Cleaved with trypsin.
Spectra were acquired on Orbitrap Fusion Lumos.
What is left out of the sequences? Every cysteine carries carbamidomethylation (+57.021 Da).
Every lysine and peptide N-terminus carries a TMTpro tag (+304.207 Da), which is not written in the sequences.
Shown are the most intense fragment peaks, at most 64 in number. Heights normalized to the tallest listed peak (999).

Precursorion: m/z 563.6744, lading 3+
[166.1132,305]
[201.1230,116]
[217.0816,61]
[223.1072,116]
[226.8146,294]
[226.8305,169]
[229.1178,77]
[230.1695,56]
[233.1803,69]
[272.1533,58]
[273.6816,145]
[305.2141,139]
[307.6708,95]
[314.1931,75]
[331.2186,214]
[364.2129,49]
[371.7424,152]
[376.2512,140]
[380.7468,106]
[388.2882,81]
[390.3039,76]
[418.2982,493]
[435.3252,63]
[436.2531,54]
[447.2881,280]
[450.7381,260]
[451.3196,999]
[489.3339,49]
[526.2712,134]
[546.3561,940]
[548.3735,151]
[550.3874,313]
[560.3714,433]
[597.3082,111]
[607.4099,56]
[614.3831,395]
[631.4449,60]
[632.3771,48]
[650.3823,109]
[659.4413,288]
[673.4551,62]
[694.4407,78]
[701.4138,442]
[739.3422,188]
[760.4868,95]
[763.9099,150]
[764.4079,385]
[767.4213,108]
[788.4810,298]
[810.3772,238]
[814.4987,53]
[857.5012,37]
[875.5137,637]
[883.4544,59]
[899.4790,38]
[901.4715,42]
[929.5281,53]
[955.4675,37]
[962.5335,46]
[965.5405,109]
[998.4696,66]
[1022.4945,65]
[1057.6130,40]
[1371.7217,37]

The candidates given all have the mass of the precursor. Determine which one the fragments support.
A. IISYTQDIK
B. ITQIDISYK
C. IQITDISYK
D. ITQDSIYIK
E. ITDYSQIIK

Chosen: C (IQITDISYK).

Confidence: 0.99
Explained peaks: 201.1230 is internal IS, 217.0816 is internal TD, 229.1178 is internal DI, 305.2141 is intact tag, 390.3039 is a1, 418.2982 is b1, 451.3196 is y1, 546.3561 is b2, 614.3831 is y2, 631.4449 is a3, 659.4413 is b3, 701.4138 is y3, 760.4868 is b4, 814.4987 is y4, 857.5012 is b5-H2O, 875.5137 is b5, 929.5281 is y5, 1057.6130 is b7-H2O